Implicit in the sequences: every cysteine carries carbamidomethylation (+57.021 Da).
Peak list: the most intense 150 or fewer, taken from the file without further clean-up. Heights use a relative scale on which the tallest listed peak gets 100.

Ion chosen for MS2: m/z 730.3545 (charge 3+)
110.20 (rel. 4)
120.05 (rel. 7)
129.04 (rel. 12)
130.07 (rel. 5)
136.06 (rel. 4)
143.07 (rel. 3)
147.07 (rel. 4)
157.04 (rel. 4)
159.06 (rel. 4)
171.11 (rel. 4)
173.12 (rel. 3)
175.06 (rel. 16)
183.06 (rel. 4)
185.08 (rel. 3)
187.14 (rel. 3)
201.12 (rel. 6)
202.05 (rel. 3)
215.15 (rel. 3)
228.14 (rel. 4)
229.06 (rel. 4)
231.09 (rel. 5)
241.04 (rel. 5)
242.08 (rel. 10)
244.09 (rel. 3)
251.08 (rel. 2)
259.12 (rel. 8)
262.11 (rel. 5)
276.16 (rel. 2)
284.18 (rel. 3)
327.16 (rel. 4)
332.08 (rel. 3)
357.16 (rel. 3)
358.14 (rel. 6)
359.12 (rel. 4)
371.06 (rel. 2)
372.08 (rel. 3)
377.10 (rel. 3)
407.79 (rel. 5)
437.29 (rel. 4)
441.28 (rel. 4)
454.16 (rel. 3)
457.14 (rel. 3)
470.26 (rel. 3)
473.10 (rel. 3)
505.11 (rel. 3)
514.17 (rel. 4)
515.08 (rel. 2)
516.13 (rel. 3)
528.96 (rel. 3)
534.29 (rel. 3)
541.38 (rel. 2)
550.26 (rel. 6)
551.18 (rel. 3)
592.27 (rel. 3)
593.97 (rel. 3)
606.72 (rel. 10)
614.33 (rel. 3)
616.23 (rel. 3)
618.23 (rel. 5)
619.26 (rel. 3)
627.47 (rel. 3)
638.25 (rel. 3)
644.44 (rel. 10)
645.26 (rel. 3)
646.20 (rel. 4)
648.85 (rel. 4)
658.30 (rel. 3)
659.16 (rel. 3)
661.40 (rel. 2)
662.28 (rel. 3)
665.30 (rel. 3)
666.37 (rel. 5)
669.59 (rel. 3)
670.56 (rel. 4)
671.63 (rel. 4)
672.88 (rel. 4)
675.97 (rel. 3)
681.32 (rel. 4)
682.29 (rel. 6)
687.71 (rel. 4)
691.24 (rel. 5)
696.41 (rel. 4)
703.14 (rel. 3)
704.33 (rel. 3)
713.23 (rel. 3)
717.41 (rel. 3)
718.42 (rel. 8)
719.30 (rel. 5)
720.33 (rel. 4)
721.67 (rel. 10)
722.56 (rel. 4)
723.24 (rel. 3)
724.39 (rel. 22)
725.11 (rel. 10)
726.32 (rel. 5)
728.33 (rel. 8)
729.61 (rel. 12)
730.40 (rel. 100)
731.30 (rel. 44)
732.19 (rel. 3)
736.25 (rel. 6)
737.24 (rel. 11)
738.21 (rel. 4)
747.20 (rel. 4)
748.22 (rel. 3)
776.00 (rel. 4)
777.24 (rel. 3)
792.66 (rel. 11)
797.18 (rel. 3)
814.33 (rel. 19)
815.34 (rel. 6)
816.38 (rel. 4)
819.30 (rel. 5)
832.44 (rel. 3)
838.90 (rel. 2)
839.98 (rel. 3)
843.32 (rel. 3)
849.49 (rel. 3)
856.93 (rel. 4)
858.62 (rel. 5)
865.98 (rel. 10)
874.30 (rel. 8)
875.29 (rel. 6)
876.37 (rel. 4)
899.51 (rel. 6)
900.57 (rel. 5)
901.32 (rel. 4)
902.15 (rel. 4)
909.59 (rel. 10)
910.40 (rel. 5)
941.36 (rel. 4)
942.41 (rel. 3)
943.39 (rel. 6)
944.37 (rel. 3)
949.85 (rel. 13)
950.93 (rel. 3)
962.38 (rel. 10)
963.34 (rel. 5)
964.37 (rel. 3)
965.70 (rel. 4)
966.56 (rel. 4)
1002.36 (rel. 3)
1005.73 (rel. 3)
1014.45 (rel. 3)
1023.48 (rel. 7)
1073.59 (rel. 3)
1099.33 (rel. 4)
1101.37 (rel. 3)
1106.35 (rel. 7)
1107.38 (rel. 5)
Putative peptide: EELSFKDQIHSQEINESR
Probability: 99%
Precursor mass error: +0.9 ppm | Backbone bonds with an ion: 13 of 17 | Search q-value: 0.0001 | From protein: Lamin Dm0 (Lam, P08928) | Position in protein: 225-242 | Taxon: Drosophila melanogaster | Observed mass: 2188.042 Da
Labelled peaks: 110.20 [Imm-H] | 120.05 [Imm-F] | 175.06 [y1] | 231.09 [a2] | 259.12 [b2] | 262.11 [y2] | 372.08 [b3] | 505.11 [y4] | 550.26 [y9^2] | 606.72 [y10^2 or y15^3] | 614.33 [b10^2] | 618.23 [y5] | 644.44 [y16^3] | 721.67 [b12^2] | 724.39 [parent-H2O^3] | 728.33 [y12^2] | 792.66 [y13^2] | 849.49 [b7] | 865.98 [y14^2] | 909.59 [y15^2] | 962.38 [y8] | 963.34 [y8 isotope]

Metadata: The study's record names Drosophila melanogaster and Homo sapiens. Experimental condition: strain: S2. Digested with trypsin. Mass spectrometer: Orbitrap Fusion. The fragment scans are low resolution (about ±0.5 m/z).